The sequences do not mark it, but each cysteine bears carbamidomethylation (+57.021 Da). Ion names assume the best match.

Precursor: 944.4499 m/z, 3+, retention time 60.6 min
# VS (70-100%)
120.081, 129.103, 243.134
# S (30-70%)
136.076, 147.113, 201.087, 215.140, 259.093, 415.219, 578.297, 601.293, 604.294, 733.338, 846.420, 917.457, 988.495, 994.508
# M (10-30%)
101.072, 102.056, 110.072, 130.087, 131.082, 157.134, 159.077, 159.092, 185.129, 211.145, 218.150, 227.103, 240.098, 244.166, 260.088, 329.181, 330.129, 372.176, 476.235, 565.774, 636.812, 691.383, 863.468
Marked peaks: immonium Q (101.072), immonium E (102.056), y1-18 (129.103), y1-17 (130.087), y1 (147.113), int AL-28 (157.134), int AL (185.129), int EA (201.087), a2 (215.140), y2 (218.150), b2 (243.134), int EE (259.093), y3-18 (329.181), int EEA (330.129), int EEL (372.176), y4 (476.235), b9^2+ (565.774), b10^2+ (601.293), y5 (604.294), b11^2+ (636.812), y6 (733.338), y7 (846.420), y8 (917.457), y9 (988.495)
Top candidate: LEMEKEELQAALEEAEAALEQEEAK
Confidence: fairly high
Modifications: none
Elemental formula: C119H195N29O48S
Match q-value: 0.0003
Observed mass: 2830.328 Da
Order not shown by the fragments: L1-E2, M3-Q9, L12-E16

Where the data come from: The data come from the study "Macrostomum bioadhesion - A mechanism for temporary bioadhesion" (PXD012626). The material is from Macrostomum lignano. The study identifies the proteins behind temporary adhesion in the flatworm Macrostomum lignano. Adhesive footprints from intact and tail-amputated worms, deglycosylated tail tissue, and lectin PNA pull-downs with blocked-lectin controls were analysed by LC-MS/MS after digestion with different proteases. Recorded for this sample: strain: DV1. The enzyme used for digestion was trypsin. The peptide ions were fragmented by HCD; the mass spectrometer was Q Exactive.